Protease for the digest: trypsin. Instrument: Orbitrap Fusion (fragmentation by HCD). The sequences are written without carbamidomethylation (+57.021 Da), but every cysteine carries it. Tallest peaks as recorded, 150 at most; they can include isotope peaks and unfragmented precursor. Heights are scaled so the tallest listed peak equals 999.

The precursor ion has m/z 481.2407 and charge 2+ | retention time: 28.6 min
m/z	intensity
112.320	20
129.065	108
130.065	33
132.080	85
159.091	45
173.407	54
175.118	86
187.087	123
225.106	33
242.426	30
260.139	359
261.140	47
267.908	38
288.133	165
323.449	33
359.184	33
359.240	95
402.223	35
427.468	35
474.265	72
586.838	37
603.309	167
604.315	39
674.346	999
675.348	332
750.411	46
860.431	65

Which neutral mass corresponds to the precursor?
It is 960.467 Da, since (m/z − 1.00728) × 2 gives that value.

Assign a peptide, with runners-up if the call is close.
TWAEN(deam)ALR
Match confidence: very high, 99%

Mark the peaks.
159.091 [imm W], 175.118 [y1+], 260.139 [a2+], 261.140 [a2+ isotope], 288.133 [b2+], 359.240 [y3+], 474.265 [y4+], 603.309 [y5+], 604.315 [y5+ isotope], 674.346 [y6+], 675.348 [y6+ isotope], 860.431 [y7+]